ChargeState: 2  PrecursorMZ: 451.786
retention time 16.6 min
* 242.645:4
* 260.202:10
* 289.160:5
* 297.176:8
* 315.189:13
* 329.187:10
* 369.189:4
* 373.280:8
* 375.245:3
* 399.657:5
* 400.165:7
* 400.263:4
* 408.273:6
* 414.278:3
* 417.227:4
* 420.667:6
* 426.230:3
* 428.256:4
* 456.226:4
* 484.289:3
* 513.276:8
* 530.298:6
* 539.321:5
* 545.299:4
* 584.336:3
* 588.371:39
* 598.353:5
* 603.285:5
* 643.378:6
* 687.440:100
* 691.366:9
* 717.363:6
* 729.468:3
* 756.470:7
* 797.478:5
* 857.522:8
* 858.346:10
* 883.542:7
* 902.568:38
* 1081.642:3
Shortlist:
- SKVSQILK, 0.99
PTMs: none; Backbone bonds with an ion: 6 of 7; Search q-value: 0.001; Protein: Chaperone protein ClpB (clpB, A0A1J7CHJ3); Residues: 118-125; Observed mass: 901.557 Da
Annotation:
ion	m/z
y6	687.440
y5	588.371
prec	902.568
y2	260.202
b5-NH3	513.276
y3	373.280
b7	756.470
y7(2+)	408.273
b6	643.378
b5	530.298

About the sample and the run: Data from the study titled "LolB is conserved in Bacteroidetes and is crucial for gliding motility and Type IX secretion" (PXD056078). Derived from Flavobacterium johnsoniae. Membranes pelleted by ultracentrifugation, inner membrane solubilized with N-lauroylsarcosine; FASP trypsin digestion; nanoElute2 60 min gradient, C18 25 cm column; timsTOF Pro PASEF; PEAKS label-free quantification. Digestion enzyme: trypsin. What were the spectra measured on? timsTOF Pro.